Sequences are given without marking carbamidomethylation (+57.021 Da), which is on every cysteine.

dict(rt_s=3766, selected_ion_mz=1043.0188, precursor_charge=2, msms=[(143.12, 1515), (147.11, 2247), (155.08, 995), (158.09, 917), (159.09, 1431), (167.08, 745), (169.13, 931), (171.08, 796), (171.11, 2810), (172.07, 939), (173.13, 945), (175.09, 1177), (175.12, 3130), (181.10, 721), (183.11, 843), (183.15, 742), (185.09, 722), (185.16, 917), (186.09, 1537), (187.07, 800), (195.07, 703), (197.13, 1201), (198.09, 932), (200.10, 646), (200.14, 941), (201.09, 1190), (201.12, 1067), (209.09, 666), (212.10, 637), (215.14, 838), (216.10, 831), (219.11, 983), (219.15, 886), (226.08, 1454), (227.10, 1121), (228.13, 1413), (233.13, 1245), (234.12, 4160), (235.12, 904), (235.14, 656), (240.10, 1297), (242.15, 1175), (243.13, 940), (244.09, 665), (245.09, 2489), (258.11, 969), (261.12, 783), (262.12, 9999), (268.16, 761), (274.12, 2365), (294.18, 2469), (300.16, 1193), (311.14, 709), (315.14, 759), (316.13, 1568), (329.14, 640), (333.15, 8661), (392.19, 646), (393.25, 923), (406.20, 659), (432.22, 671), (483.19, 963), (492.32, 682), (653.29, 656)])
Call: NFAVAEQAGNEGLEYVVFK
Conf.: 0.90
Modifications: none
Molecular formula: C95H141N23O30
Backbone bonds with an ion: 7 of 18
Residues whose order the peaks leave open: N1-F2, A5-Y15
Fragment ions: 147.11 -> y1, 234.12 -> a2, 242.15 -> int(AVA), 245.09 -> b2-NH3, 262.12 -> b2, 294.18 -> y2, 300.16 -> int(VAE), 311.14 -> int(AEQ-H2O), 315.14 -> b3-H2O, 316.13 -> b3-NH3, 329.14 -> int(AEQ), 333.15 -> b3, 393.25 -> y3, 406.20 -> int(LEY), 432.22 -> b4, 492.32 -> y4

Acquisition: The enzyme used for digestion was trypsin. Fragment ions were generated by HCD.